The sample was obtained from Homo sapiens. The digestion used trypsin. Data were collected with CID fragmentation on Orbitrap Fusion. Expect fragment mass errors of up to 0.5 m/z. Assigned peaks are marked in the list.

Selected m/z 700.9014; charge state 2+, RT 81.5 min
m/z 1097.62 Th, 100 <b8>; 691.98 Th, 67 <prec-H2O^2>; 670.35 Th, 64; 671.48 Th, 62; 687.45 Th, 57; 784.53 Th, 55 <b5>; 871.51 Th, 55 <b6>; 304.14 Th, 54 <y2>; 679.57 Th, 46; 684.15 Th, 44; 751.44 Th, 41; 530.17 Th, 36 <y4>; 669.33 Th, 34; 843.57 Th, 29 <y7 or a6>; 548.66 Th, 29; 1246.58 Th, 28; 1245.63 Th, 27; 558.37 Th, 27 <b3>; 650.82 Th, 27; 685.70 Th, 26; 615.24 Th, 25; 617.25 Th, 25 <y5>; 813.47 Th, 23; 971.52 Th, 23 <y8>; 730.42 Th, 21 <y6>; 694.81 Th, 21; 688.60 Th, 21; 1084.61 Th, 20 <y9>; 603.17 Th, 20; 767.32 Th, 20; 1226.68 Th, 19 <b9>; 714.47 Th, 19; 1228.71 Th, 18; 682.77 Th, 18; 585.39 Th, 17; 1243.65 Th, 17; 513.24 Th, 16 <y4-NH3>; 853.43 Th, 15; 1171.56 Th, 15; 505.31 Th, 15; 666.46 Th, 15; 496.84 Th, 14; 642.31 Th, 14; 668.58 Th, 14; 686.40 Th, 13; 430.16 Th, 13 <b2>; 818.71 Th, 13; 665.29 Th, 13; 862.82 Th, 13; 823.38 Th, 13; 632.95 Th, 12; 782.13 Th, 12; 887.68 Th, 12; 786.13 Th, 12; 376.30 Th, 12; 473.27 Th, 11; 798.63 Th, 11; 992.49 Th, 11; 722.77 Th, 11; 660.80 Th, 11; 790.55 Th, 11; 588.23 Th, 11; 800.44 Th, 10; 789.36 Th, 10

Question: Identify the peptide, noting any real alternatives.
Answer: [TMT6plex]-SLQLLSPEER
Match confidence: 99%
Close rivals: -

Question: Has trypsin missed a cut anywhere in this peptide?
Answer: Zero.